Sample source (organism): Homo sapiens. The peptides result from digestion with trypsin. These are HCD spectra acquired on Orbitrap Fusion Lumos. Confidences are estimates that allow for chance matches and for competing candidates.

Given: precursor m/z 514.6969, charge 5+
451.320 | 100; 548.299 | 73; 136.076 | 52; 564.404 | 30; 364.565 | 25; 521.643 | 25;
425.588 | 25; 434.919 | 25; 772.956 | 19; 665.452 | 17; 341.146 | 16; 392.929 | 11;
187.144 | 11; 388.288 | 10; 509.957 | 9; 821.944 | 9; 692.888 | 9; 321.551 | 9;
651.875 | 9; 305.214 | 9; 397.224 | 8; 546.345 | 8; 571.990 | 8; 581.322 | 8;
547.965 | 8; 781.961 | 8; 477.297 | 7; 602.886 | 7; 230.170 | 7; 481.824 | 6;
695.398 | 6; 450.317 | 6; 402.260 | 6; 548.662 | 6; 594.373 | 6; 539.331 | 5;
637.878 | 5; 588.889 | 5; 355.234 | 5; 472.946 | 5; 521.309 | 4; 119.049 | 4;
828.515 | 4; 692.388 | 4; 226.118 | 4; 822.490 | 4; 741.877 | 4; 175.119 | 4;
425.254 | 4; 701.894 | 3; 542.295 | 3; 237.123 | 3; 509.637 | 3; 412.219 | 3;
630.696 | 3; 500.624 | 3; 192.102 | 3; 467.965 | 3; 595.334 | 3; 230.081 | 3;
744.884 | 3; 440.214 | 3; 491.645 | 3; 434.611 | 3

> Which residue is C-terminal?
It is lysine (K).

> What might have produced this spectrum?
(+304.21)-RK(+304.21)S(+79.97)ELPQDVYTIK(+304.21)
Match confidence: 0.99
Other contenders: none close

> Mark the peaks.
- y1, 451.32
- y2, 564.40
- y3, 665.45
- y4, 828.52
- b4^2, 595.33
- b4^3, 397.22
- b5^2, 651.88
- b5^3, 434.92
- b7^3, 509.96
- b8^2, 821.94
- b8^3, 548.30
- b9^3, 581.32
- b3-H3PO4^2, 481.82
- b4-H3PO4^2, 546.35
- b5-H3PO4^2, 602.89
- b8-H3PO4^2, 772.96
- b9-H3PO4^2, 822.49
- PQ internal, 226.12
- PQD internal, 341.15
- PQDV internal, 440.21
- immonium Y, 136.08
- whole tag, 305.21

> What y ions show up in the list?
y1, y2, y3 and y4.